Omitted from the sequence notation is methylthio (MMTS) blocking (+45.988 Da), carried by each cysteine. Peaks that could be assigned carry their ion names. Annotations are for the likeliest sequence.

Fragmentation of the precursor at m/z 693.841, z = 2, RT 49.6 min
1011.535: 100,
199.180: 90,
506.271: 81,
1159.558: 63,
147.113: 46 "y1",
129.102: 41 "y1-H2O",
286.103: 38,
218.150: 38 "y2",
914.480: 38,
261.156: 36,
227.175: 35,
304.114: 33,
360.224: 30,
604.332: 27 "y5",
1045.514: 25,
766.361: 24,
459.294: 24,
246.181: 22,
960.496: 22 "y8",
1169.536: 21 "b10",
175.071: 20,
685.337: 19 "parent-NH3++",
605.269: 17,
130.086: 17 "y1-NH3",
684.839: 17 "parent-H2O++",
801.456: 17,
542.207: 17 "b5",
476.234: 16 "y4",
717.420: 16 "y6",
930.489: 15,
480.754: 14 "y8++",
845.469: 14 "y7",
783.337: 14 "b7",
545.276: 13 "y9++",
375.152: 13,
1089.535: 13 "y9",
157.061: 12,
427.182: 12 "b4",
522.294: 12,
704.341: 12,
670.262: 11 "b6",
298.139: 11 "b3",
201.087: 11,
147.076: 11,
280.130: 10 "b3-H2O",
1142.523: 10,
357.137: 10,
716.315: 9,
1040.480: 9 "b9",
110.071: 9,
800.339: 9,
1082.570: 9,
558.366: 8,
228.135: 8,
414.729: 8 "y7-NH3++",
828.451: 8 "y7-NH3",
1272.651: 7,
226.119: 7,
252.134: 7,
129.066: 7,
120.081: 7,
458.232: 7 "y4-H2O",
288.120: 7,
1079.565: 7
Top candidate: (-17.03)-QSVEDQIKEEAK
Estimated confidence: 99%
Alternatives: n/a
Modifications: cyclisation to pyroglutamate on the N-terminus; Chemical formula: C58H95N15O24; Calculated monoisotopic mass: 1385.6674 Da; Intensity explained: 33%; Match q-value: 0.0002; Protein: Cytochrome P450 2B3 (Cyp2b3, P13107); Residues: 140-151; Protein's organism: Rattus norvegicus

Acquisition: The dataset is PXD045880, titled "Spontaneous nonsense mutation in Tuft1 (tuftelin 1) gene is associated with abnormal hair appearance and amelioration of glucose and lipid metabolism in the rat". Sample source (organism): Rattus norvegicus. Sample conditions: strain: BXH6 recombinant inbred; material: liver; genotype: wild type. The proteins underwent trypsin digestion. MS instrument: Orbitrap Exploris 480 | fragmentation: HCD.